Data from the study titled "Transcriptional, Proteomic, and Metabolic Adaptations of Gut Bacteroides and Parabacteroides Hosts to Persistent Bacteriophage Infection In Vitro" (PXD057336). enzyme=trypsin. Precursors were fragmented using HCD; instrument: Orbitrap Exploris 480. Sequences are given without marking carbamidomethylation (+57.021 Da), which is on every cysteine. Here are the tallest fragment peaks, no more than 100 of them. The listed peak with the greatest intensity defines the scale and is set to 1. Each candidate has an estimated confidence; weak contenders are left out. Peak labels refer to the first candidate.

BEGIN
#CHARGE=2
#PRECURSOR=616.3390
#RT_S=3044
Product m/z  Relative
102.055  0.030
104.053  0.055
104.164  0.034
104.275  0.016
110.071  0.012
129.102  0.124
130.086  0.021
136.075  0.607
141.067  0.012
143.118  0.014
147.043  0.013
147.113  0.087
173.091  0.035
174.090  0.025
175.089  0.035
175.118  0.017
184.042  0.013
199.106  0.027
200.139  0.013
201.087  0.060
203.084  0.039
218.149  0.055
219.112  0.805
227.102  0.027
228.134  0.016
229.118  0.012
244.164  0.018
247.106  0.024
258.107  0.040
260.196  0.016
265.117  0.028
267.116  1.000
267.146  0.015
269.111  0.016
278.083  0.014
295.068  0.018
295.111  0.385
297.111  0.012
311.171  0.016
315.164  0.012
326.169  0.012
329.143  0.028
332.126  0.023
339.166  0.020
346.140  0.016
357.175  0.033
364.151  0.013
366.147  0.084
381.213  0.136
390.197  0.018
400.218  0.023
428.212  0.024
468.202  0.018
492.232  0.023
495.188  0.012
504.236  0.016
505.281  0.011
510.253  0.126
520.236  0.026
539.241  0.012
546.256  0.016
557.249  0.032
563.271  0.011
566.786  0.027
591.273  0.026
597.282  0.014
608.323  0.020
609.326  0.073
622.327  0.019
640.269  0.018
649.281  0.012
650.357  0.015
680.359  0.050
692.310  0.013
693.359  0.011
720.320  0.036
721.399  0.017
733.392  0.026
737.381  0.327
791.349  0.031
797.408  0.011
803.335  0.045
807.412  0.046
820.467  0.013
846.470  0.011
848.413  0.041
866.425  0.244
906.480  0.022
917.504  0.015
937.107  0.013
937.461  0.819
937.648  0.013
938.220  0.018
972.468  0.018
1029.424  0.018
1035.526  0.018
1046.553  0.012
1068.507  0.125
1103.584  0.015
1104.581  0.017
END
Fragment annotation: 147.113: y1 | 260.196: y2 | 505.281: y4 | 733.392: y6 | 846.470: y7 | 917.504: y8 | 1046.553: y9 | 1103.584: y10 | 315.164: b3 | 972.468: b9 | 129.102: y1-H2O | 130.086: y1-NH3 | 102.055: E immonium | 104.053: M immonium | 1104.581: y10 M+1
Top candidate: KGEAIVEMNLK
Estimated confidence: probable
Mods: none
Elemental formula: C53H94N14O17S
Mass error: -0.6 ppm
Bond coverage: 8 of 10
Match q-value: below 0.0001
Precursor neutral mass: 1230.663 Da
Order not fixed by the main ion series: V6-E7, M8-N9
Probable co-eluting peptide: YMAEGAVEYAK [z=2] - 218.149: y2 | 295.111: b2 | 366.147: b3 | 381.213: y3 | 495.188: b4 | 510.253: y4 | 609.326: y5 | 680.359: y6 | 737.381: y7 | 866.425: y8 | 937.461: y9 | 1068.507: y10